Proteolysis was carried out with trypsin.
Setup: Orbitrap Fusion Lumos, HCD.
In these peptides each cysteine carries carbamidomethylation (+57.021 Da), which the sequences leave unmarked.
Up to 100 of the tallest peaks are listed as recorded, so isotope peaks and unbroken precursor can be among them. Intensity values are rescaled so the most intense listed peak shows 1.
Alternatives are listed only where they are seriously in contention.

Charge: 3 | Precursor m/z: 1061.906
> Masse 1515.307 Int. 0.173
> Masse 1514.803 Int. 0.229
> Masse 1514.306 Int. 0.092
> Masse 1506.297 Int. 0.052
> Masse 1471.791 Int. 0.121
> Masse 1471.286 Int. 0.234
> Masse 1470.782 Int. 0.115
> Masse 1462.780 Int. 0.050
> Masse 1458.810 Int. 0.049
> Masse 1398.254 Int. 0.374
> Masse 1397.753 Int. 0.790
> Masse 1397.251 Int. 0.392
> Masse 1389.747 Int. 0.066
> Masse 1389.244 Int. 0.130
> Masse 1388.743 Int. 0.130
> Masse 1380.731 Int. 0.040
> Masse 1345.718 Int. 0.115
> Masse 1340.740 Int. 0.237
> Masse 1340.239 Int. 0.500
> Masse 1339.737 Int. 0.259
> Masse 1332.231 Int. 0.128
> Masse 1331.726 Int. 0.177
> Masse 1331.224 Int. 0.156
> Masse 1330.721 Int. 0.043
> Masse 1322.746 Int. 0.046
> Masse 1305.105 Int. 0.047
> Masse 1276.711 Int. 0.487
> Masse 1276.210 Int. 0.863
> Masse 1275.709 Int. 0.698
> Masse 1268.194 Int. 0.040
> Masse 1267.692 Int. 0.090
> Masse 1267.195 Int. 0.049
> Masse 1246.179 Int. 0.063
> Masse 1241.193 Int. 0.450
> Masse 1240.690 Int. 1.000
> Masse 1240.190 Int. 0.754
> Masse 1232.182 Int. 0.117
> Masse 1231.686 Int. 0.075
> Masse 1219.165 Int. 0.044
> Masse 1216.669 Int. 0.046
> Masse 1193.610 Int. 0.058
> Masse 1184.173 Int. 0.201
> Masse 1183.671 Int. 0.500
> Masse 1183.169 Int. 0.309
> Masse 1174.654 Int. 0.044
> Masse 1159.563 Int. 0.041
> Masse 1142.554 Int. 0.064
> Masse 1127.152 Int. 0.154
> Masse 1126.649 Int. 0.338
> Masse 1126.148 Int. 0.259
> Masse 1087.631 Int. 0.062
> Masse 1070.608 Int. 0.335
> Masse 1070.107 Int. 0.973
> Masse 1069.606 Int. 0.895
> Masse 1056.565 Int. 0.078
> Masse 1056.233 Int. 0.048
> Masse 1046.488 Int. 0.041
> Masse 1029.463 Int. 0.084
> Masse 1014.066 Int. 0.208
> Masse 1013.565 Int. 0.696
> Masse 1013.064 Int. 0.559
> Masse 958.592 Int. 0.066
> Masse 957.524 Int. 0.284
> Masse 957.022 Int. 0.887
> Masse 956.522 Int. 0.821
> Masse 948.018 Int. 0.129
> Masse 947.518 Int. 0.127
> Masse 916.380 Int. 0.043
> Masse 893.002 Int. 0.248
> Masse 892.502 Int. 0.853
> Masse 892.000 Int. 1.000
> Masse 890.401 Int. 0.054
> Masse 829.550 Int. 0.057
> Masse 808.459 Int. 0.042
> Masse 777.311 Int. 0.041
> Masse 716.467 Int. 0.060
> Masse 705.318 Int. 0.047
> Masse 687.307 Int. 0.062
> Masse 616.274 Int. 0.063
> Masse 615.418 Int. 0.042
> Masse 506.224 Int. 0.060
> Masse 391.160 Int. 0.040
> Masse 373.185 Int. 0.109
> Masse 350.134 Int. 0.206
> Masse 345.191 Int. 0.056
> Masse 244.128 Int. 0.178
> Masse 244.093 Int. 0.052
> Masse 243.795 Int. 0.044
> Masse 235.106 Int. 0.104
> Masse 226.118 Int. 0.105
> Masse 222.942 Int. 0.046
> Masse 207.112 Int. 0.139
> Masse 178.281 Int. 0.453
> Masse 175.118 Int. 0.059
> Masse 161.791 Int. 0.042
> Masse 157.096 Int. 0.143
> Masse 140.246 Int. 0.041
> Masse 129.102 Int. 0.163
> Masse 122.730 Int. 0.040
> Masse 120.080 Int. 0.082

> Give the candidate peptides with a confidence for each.
#1 GVSFDQANNLLIEPARIEEEELTLTILR | 99%

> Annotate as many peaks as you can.
imm F	120.080
a2+	129.102
b2+	157.096
y1+	175.118
internal-SF-CO	207.112
b3-H2O+	226.118
internal-SF	235.106
internal-DQ	244.093
b3+	244.128
internal-SFD	350.134
b4-H2O+	373.185
internal-FDQ	391.160
b5+	506.224
y5+	615.418
b6-H2O+	616.274
b7-H2O+	687.307
b7+	705.318
y6+	716.467
y7+	829.550
y15++	892.000
y15++ M+1	892.502
y15++ M+2	893.002
b9-NH3+	916.380
y16-H2O++	947.518
y16-H2O++ M+1	948.018
y16++	956.522
y16++ M+1	957.022
y16++ M+2	957.524
y8+	958.592
y17++	1013.064
y17++ M+1	1013.565
y17++ M+2	1014.066
b10-NH3+	1029.463
b10+	1046.488
prec-NH3+++	1056.233
prec-NH3+++ M+1	1056.565
y18++	1069.606
y18++ M+1	1070.107
y18++ M+2	1070.608
y9+	1087.631
y19++	1126.148
y19++ M+1	1126.649
y19++ M+2	1127.152
b11-NH3+	1142.554
b11+	1159.563
y20-NH3++	1174.654
y20++	1183.169
y20++ M+1	1183.671
y20++ M+2	1184.173
y10+	1216.669
y21-NH3++	1231.686
y21-NH3++ M+1	1232.182
y21++	1240.190
y21++ M+1	1240.690
y21++ M+2	1241.193
y22-NH3++	1267.195
y22-NH3++ M+1	1267.692
y22-NH3++ M+2	1268.194
y22++	1275.709
y22++ M+1	1276.210
y22++ M+2	1276.711
y23-H2O++	1330.721
y23-NH3++	1331.224
y23-NH3++ M+1	1331.726
y23-NH3++ M+2	1332.231
y23++	1339.737
y23++ M+1	1340.239
y23++ M+2	1340.740
y11+	1345.718
y24-NH3++	1388.743
y24-NH3++ M+1	1389.244
y24-NH3++ M+2	1389.747
y24++	1397.251
y24++ M+1	1397.753
y24++ M+2	1398.254
y12+	1458.810
y25++	1470.782
y25++ M+1	1471.286
y25++ M+2	1471.791
y26++	1514.306
y26++ M+1	1514.803
y26++ M+2	1515.307

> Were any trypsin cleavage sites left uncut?
1, located after R16.

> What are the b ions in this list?
b2, b3, b5, b7, b10 and b11.